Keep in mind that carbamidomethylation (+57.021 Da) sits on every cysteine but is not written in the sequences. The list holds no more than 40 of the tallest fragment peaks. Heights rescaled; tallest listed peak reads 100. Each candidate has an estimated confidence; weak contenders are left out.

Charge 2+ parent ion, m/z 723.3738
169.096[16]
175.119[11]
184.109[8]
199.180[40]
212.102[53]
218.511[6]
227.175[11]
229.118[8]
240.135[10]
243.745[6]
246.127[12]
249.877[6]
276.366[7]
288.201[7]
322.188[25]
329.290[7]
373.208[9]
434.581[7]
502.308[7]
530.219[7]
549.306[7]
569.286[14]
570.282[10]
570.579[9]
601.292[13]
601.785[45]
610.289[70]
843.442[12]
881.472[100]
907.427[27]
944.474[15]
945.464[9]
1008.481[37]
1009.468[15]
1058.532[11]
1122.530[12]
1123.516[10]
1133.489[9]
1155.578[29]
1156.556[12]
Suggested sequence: LIPNTGTM(ox)EANLR (confidence 99%)
Monoisotopic mass: 1444.7344 Da | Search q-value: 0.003 | Observed mass: 1444.733 Da | Stretches of unproven order: G6-N11
Peak labels:
175.119 → y1+
199.180 → a2+
227.175 → b2+
288.201 → y2+
601.292 → y11-H2O++
601.785 → y11-NH3++
610.289 → y11++
907.427 → y8+
944.474 → y9-CH4SO+
1008.481 → y9+
1122.530 → y10+
1155.578 → y11-CH4SO+

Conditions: Conditions of this sample: organism: Bdellovibrio bacteriovorus; material: cells; extract: whole cell extract; method: Q Exactive, HCD, 120 min gradient. The peptides result from digestion with trypsin. Which fragmentation method? HCD.